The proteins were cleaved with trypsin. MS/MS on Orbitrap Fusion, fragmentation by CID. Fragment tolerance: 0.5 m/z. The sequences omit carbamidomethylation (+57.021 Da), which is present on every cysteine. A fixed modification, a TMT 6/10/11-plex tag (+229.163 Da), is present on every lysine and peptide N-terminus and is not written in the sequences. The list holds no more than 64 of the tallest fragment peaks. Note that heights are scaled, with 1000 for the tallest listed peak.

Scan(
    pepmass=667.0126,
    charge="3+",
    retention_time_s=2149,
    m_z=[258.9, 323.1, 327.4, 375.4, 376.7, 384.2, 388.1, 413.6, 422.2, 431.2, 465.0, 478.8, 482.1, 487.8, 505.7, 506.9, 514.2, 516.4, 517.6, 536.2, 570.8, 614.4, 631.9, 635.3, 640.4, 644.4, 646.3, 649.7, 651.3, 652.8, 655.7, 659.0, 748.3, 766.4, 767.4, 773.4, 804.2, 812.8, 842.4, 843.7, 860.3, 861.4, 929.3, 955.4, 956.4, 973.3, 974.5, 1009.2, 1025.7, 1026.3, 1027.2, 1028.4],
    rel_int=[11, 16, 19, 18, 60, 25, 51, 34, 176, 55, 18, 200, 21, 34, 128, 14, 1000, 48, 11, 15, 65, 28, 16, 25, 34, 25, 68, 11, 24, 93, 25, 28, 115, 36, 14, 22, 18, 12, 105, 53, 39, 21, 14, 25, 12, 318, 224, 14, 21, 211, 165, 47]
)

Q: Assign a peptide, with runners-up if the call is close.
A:
1. SAQQESLPYNM[Oxidation]EK, 99%

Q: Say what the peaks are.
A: 388.1 b2 | 422.2 b6-H2O(2+) or b6-NH3(2+) | 478.8 b7-H2O(2+) or b7-NH3(2+) | 514.2 y6(2+) | 516.4 b3 | 635.3 y3-NH3 | 644.4 b4 | 748.3 y4-H2O or b11(2+) | 766.4 y4 | 767.4 y4+i | 773.4 b5 | 842.4 y12(2+) or b6-H2O | 860.3 b6 | 861.4 b6+i | 973.3 b7 | 974.5 b7+i | 1026.3 y6 | 1027.2 y6+i